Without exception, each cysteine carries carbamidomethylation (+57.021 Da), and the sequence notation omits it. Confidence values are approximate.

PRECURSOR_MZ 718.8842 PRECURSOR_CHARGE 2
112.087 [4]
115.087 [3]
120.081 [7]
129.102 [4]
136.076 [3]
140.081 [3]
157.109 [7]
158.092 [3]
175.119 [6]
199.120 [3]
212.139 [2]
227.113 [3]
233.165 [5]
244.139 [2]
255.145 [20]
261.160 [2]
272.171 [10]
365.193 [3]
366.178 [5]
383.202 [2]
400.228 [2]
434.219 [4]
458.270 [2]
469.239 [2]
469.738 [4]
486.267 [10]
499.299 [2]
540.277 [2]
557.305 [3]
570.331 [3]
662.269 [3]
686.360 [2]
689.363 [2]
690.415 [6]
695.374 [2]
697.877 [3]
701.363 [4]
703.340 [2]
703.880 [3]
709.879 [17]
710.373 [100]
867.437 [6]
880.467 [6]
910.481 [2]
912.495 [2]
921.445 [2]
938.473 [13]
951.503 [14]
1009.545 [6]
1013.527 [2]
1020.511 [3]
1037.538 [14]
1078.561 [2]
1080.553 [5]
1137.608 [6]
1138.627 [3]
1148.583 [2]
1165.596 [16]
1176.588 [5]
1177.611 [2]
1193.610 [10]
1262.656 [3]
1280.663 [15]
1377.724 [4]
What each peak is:
precursor-NH3++	710.373
y2-NH3+	255.145
precursor-H2O++	709.879
b10+	1165.596
y11+	1280.663
y8+	951.503
b9+	1037.538
b8+	938.473
b4+	486.267
y2+	272.171
imm F	120.081
y1-H2O+	157.109
a9+	1009.545
y1+	175.119
b7+	867.437
a10+	1137.608
y7+	880.467
y10-NH3+	1176.588
y9+	1080.553
imm R-NH3	112.087
b8++	469.738
b7++	434.219
b2-NH3+	227.113
y1-NH3+	158.092
y5+	570.331
b9-NH3+	1020.511
imm Y	136.076
b11+	1262.656
b5+	557.305
b4-NH3+	469.239
y3-NH3+	383.202
b8-NH3+	921.445
b2+	244.139
y4+	499.299
a4+	458.270
b10-NH3+	1148.583
a8+	910.481
y3+	400.228
b6-NH3+	703.340
b5-NH3+	540.277
Possible sequences:
1. RSLEAYFAVQPR - 99%
Modifications: none | Mass error: -2.3 ppm | Residues the ladder does not order: Y6-F7

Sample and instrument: MS2 fragmentation method: HCD. These are synthetic peptides, not a digest.